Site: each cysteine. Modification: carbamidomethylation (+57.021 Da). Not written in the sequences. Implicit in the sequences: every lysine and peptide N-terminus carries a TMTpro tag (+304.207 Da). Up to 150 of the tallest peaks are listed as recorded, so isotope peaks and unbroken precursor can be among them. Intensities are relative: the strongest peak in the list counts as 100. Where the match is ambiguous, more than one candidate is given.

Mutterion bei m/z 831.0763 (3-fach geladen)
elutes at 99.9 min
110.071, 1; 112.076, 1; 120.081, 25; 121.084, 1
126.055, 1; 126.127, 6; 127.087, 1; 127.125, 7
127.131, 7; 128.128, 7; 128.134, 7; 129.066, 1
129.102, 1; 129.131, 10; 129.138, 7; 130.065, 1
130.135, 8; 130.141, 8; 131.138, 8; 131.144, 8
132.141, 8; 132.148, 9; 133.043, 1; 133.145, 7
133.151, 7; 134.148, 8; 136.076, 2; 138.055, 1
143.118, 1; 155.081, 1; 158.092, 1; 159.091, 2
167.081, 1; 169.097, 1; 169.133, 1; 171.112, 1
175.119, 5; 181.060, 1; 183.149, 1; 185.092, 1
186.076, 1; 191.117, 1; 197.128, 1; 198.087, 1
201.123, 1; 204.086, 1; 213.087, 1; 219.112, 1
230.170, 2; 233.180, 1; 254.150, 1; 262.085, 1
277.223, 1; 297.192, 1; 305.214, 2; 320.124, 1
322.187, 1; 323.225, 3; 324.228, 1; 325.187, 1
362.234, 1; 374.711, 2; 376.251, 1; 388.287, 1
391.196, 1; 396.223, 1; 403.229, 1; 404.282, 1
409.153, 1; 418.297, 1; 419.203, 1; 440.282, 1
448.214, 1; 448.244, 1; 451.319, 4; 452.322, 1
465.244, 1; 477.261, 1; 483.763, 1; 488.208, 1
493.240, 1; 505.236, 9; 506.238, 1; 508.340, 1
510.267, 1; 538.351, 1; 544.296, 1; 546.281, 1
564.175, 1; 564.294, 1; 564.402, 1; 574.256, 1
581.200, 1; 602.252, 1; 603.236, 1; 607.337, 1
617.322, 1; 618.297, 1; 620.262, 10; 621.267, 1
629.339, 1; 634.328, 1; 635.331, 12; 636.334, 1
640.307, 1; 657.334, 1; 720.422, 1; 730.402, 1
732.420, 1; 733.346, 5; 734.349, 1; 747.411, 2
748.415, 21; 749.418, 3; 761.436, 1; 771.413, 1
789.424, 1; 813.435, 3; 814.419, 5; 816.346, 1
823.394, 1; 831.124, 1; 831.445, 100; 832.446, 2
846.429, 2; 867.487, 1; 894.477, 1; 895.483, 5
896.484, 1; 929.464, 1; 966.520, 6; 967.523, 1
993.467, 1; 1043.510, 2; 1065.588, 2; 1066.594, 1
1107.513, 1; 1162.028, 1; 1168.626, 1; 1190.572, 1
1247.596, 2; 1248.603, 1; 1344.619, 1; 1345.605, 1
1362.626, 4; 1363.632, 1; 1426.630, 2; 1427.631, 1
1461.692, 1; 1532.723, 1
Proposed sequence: GDSALFAVN(deam)GFNM(ox)LIN(deam)GGSER, strong
Modified residues: deamidation on N9, oxidation on M13 and deamidation on N16
Calculated monoisotopic mass: 2490.2021 Da
Precursor mass error: +2.0 ppm
Share of listed intensity explained: 61%
Bonds covered: 17 of 20
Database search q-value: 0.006
Protein: Microtubule-associated protein 1B (MAP1B, P46821)
Species: Homo sapiens
Neutral mass: 2490.207 Da
Order not shown by the fragments: N9-F11, S19-E20
Fragment matches: 120.081 imm(F) | 121.084 imm(F) iso1 | 126.127 reporter ion | 127.125 reporter ion | 127.131 reporter ion | 128.128 reporter ion | 128.134 reporter ion | 129.131 reporter ion | 129.138 reporter ion | 130.135 reporter ion | 130.141 reporter ion | 131.138 reporter ion | 131.144 reporter ion | 132.141 reporter ion | 132.148 reporter ion | 133.145 reporter ion | 133.151 reporter ion | 134.148 reporter ion | 143.118 int. AV-CO | 158.092 y1-NH3 | 171.112 int. AV | 175.119 y1 | 191.117 int. FA-CO | 219.112 int. FA | 262.085 int. NM(ox) | 305.214 whole tag | 320.124 int. N(deam)GF | 362.234 b1 | 391.196 y3 | 409.153 int. FNM(ox) | 448.214 y4 | 477.261 b2 | 488.208 y5-NH3 | 505.236 y5 | 506.238 y5 iso1 | 546.281 b3-H2O | 564.294 b3 | 602.252 y6-H2O | 603.236 y6-NH3 | 607.337 a4 | 617.322 b4-H2O | 620.262 y6 | 621.267 y6 iso1 | 635.331 b4 | 636.334 b4 iso1 | 720.422 a5 | 730.402 b5-H2O | 733.346 y7 | 734.349 y7 iso1 | 748.415 b5 | 749.418 b5 iso1 | 846.429 y8 | 867.487 a6 | 895.483 b6 | 896.484 b6 iso1 | 929.464 y9-CH4SO | 966.520 b7 | 967.523 b7 iso1 | 993.467 y9 | 1043.510 y10-CH4SO | 1065.588 b8 | 1066.594 b8 iso1 | 1107.513 y10 | 1190.572 y11-CH4SO | 1247.596 y12-CH4SO | 1248.603 y12-CH4SO iso1 | 1362.626 y13-CH4SO | 1363.632 y13-CH4SO iso1 | 1426.630 y13 | 1427.631 y13 iso1 | 1461.692 y14-CH4SO | 1532.723 y15-CH4SO

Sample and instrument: The sample analysed here came from Homo sapiens. Digestion was done with trypsin. Precursors were fragmented using HCD; instrument: Orbitrap Exploris 480.